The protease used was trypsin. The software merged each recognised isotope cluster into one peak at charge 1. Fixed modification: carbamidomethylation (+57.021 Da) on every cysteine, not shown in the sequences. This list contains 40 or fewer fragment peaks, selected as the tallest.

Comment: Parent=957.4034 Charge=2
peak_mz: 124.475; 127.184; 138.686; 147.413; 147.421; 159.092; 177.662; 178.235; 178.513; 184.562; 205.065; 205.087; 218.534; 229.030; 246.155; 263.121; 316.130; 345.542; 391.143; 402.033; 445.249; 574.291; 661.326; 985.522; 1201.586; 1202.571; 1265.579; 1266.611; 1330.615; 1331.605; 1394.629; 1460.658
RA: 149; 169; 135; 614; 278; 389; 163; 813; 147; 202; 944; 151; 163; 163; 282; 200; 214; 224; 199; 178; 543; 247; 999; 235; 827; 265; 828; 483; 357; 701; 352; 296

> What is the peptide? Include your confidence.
{"GM(ox)WEESEQM(ox)LSEAQAR": "high"}

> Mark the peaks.
imm. W 159.09 | b2 205.07 | y2 246.16 | int WE 316.13 | b3 391.14 | y4 445.25 | y5 574.29 | y6 661.33 | y11-CH4SO 1201.59 | y11 1265.58 | y12-CH4SO 1330.62 | y12 1394.63

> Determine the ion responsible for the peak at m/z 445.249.
That's y4 at m/z 445.249, in other words the last 4 residues (AQAR), charge 1+.